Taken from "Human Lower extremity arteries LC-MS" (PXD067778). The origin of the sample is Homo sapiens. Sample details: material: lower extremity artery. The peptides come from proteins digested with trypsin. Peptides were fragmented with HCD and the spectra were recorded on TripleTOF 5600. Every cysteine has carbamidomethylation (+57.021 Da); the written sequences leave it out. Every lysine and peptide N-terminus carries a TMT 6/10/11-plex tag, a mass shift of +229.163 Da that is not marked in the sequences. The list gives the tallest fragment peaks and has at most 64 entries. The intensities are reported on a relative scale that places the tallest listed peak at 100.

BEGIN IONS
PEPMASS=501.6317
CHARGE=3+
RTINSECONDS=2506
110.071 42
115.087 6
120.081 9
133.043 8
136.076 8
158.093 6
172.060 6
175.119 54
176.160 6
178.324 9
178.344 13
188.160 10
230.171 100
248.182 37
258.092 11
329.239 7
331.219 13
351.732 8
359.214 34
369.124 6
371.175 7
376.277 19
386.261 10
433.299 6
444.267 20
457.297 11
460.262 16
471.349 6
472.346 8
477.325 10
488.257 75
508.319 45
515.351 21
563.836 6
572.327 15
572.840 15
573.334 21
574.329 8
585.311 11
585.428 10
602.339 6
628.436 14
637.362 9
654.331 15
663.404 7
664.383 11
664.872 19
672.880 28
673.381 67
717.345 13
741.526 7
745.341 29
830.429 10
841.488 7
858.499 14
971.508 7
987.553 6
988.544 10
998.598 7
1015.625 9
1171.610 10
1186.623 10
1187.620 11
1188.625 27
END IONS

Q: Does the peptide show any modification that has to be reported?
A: No reportable modification.

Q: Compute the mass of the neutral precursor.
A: Mass (neutral) 1501.873 Da, computed as (m/z − 1.00728) × 3.

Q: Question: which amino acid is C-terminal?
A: The residue is arginine (R).

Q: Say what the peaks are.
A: cleaved tag = 230.171, b2 = 488.257, y1 = 175.119, y6^2+ = 508.319, b1 = 359.214, b4 = 745.341, y2-17 = 515.351, a2 = 460.262, y7^2+ = 572.840, y3-17 = 628.436, a4 = 717.345, a1 = 331.219, b3 = 585.311, y6 = 1015.625, imm. C(cam) = 133.043, y4-17 = 741.526, b6 = 971.508, int. PCL = 371.175, y6-17 = 998.598, y1-17 = 158.093, y7-18^2+ = 563.836

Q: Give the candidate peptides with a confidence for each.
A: {"EEPCLLKR": 0.99}

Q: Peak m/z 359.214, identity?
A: m/z: 359.214 | Ion: b1 | Description: the first residue (E), charge 1+